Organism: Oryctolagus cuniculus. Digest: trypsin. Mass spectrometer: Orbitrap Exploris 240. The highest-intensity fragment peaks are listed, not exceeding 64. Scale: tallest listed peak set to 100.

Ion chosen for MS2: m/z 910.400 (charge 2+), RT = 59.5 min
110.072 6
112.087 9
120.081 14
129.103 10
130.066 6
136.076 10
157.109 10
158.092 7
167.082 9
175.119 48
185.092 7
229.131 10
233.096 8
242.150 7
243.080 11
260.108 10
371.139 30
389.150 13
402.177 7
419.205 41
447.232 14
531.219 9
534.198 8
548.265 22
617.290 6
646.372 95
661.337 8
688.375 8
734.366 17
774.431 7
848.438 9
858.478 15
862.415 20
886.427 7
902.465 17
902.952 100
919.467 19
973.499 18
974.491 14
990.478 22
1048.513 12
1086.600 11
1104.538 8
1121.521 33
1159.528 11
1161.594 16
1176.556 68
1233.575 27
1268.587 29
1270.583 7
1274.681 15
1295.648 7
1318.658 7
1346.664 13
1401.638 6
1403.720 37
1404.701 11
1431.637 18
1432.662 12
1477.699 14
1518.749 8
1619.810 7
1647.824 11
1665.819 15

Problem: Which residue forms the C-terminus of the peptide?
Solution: It is arginine (R).

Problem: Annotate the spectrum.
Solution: y1 +R = 175.119 | y4 +GTN = 447.232 | y6 +WT = 734.366 | y7 +Q = 862.415 | y8 +Q = 990.478 | y9 +M = 1121.521 | y10 +F = 1268.587 | y11 +Y = 1431.637 | b3 +EMQ = 389.150 | y1-H2O = 157.109 | y1-NH3 = 158.092 | b2-H2O = 243.080 | b3-H2O = 371.139 | b4-H2O = 534.198 | a2 = 233.096 | immonium R-NH3 = 112.087 | immonium F = 120.081 | immonium Y = 136.076

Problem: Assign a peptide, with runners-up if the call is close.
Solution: EMQYFMQQWTGTNR
Reliability: 99%
Alternatives: none found

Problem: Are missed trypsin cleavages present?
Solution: No site was missed.

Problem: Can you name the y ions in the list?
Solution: y1, y4, y6, y7, y8, y9, y10 and y11.

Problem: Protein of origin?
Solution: Microtubule associated protein 1B (MAP1B, A0A5F9DI35), residues 315 to 328.

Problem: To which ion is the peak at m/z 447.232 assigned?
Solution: For m/z 447.232, the assignment is y4: the last 4 residues (GTNR), charge 1+.